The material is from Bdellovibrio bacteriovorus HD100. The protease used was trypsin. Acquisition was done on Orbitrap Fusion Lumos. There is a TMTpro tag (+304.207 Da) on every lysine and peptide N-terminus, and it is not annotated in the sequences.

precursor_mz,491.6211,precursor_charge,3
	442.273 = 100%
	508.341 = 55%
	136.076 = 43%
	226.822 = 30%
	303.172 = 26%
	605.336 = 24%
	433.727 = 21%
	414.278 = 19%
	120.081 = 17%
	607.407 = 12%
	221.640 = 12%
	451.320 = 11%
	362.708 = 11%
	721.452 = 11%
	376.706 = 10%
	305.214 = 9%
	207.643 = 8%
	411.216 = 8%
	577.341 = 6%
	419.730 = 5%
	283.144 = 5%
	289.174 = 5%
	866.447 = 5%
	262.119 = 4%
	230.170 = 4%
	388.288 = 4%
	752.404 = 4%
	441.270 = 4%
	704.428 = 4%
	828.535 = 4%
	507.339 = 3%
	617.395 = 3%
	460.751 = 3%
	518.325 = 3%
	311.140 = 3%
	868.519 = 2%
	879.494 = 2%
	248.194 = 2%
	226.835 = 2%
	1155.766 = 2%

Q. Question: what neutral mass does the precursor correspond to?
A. The calculation (m/z − 1.00728) × 3 returns 1471.841 Da.

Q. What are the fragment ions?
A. y1+ at 451.32 | y2+ at 508.34 | y3+ at 607.41 | y4+ at 721.45 | y5+ at 868.52 | b1+ at 442.27 | b1++ at 221.64 | b2+ at 605.34 | b2++ at 303.17 | b3+ at 752.40 | b3++ at 376.71 | b4+ at 866.45 | b4++ at 433.73 | y4-NH3+ at 704.43 | a1+ at 414.28 | a2+ at 577.34 | int(FN) at 262.12 | int(YF-CO) at 283.14 | int(YF) at 311.14 | immonium F at 120.08 | immonium Y at 136.08 | tag ion at 305.21

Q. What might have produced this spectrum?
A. HYFNVGK
Estimated confidence: 0.99

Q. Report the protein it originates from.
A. Putative secreted nuclease (endA, Q6MPC3), residues 107 to 113.